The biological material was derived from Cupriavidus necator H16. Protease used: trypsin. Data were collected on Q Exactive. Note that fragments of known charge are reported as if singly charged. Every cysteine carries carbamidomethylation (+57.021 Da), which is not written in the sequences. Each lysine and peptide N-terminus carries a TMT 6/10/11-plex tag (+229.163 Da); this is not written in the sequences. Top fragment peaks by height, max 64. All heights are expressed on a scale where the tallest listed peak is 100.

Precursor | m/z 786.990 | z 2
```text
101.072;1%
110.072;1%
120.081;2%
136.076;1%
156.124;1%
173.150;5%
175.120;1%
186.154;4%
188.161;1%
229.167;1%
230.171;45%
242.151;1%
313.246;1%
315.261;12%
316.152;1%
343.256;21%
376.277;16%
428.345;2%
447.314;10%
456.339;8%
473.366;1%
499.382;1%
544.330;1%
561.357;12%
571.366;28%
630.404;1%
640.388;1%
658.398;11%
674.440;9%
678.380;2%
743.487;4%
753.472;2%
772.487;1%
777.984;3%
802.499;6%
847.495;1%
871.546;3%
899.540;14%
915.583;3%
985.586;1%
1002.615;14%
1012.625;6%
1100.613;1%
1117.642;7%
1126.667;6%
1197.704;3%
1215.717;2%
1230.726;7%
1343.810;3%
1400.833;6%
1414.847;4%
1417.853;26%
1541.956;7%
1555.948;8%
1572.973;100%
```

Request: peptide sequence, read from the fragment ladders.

The 2+ precursor ion, m/z 786.990, has neutral mass 1571.965 Da.

From the C-terminus, the y series, with water plus one proton (19.018) as its origin:
y1 376.277: +357.259 = K(+229.16)
y2 447.314: +71.037 = A
y3 561.357: +114.043 = N
y4 674.440: +113.083 = L/I
y5 802.499: +128.059 = Q
y6 915.583: +113.084 = L/I
y7 1002.615: +87.032 = S
y8 1117.642: +115.027 = D
y9 1230.726: +113.084 = L/I
Going from the last y ion to the whole peptide (MH+): 342.25 = L/I with the terminal +229.16

b series, reading in from the N-terminus, initial value a proton (1.007):
b1 343.256: +342.249 = L/I with the terminal +229.16
b2 456.339: +113.083 = L/I
b3 571.366: +115.027 = D
b4 658.398: +87.032 = S
b6 899.540: +241.142 = a gap that may be L/I + Q (this step gives no order)
b7 1012.625: +113.085 = L/I
b8 1126.667: +114.042 = N
b9 1197.704: +71.037 = A
Whole peptide (MH+, less water) minus the last b ion: 357.26 = K(+229.16)

The matched sequence, LLDSLQLNAK, has a theoretical mass of 1571.965 Da. The masses do not tell L from I, so that choice is not read from the ladders.

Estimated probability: 0.99
Annotated peaks: 376.277 (y1) | 447.314 (y2) | 561.357 (y3) | 674.440 (y4) | 802.499 (y5) | 915.583 (y6) | 1002.615 (y7) | 1117.642 (y8) | 1230.726 (y9) | 343.256 (b1) | 456.339 (b2) | 571.366 (b3) | 658.398 (b4) | 899.540 (b6) | 1012.625 (b7) | 1126.667 (b8) | 1197.704 (b9) | 544.330 (y3-NH3) | 985.586 (y7-NH3) | 1100.613 (y8-NH3) | 640.388 (b4-H2O) | 753.472 (b5-H2O) | 315.261 (a1) | 428.345 (a2) | 630.404 (a4) | 871.546 (a6) | 777.984 (prec-H2O++) | 1572.973 (prec) | 242.151 (int(LQ)) | 316.152 (int(LDS)) | 101.072 (imm Q) | 230.171 (tag ion)